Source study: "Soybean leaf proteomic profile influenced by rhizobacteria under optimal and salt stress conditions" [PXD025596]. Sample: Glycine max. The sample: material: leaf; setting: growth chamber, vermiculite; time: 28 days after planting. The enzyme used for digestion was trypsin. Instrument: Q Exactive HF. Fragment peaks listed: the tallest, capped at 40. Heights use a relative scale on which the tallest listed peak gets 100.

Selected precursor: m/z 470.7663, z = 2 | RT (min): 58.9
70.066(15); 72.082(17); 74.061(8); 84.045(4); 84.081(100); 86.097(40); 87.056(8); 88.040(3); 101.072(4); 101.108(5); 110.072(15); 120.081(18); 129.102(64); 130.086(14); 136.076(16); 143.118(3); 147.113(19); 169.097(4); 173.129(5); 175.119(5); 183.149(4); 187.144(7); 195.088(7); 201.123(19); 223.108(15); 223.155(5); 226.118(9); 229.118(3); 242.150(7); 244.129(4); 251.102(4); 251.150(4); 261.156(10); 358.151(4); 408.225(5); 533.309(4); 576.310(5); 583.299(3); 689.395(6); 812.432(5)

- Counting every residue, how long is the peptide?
  Number of residues: 8.

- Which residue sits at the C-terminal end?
  Residue: lysine (K).

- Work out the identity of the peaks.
  immonium K-NH3 at 84.08, immonium L/I at 86.10, immonium N at 87.06, a1+ at 101.11, immonium F at 120.08, y1-H2O+ at 129.10, y1-NH3+ at 130.09, immonium Y at 136.08, y1+ at 147.11, b2-NH3+ at 169.10, internal GLA at 242.15, y2-NH3+ at 244.13, y2+ at 261.16, y3+ at 408.23, b5+ at 533.31, y7+ at 812.43

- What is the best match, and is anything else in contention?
  KGLAYFNK
Probability correct: 99%
Lower-ranked matches: none

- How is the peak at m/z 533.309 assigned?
  For m/z 533.309, the assignment is b5+: the first 5 residues (KGLAY), charge 1+.